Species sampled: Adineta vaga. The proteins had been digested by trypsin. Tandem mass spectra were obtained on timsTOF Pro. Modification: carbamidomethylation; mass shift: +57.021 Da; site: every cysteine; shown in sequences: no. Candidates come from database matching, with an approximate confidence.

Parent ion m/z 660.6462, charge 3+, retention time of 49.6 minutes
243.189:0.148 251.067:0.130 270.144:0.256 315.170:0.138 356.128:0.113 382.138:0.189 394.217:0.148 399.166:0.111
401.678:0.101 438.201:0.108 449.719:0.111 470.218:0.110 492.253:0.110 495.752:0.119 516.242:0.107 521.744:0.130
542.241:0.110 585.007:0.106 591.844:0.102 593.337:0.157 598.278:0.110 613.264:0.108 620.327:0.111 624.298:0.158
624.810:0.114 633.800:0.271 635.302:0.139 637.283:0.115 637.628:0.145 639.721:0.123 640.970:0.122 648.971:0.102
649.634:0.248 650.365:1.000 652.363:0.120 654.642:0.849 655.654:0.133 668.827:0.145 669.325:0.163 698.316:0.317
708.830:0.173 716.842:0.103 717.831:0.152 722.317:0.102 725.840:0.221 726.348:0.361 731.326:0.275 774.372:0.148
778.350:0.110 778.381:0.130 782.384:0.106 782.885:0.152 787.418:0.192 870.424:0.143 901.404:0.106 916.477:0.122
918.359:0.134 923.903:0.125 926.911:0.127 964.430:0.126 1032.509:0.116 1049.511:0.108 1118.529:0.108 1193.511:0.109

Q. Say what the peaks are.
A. 650.365 y6 | 654.642 parent-H2O³⁺ | 726.348 y13²⁺+i | 698.316 b7-NH3 | 725.840 y13²⁺ | 787.418 y7 | 382.138 int DEH | 669.325 y12²⁺+i | 624.298 y11-H2O²⁺ | 593.337 y5 | 782.885 y14²⁺+i | 394.217 y7²⁺ | 668.827 y12²⁺ | 916.477 y8 | 399.166 b4-H2O | 1193.511 b11 | 1118.529 y10 | 516.242 y9²⁺ | 782.384 y14²⁺ | 716.842 y13-H2O²⁺

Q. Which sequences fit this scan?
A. QNSSLNAFSDEHGGLTFR
Confidence: almost certain

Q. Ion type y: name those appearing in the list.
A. y5, y6, y7, y8, y9, y10, y12, y13 and y14.

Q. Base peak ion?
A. It is y6 at m/z 650.365: the last 6 residues (GGLTFR), charge 1+.

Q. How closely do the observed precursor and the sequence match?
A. The calculated m/z is 660.6450, so the error is +1.7 ppm.